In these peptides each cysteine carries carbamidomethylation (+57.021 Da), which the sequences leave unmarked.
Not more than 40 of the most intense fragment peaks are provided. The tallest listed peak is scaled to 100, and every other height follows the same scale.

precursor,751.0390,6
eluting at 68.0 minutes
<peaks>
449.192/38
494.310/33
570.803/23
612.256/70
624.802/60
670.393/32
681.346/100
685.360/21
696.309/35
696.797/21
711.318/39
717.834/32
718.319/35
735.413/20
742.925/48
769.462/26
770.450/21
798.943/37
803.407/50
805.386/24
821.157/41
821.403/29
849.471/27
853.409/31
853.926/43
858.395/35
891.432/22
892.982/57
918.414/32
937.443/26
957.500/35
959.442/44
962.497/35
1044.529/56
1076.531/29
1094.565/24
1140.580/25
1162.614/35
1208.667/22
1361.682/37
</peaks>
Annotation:
y4+ 494.31
y10+ 1208.67
y14++ 798.94
y15++ +T 849.47
y16++ +S 892.98
y18++ +CE(+14.02) 1044.53
b11++ 624.80
b12+ +I 1361.68
b12++ 681.35
b14++ +PF 803.41
b15++ +T 853.93
b20++ 1076.53
Peptide: VPTSHTRNPEEIPFTSTGAEYVCE(+14.02)STGAFLTEEKVQPHLK, toss-up / VPTSHTRNPEEIPFTSTGAEYVCESTGAFLTEEK(+14.02)VQPHLK, long shot
These differ only in where the modification sits.
Measured neutral mass: 4500.190 Da

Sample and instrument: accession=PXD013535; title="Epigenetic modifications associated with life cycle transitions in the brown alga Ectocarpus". Organism(s): Ectocarpus siliculosus. Digest: trypsin. Fragmentation was carried out by HCD, with Q Exactive HF-X as the instrument.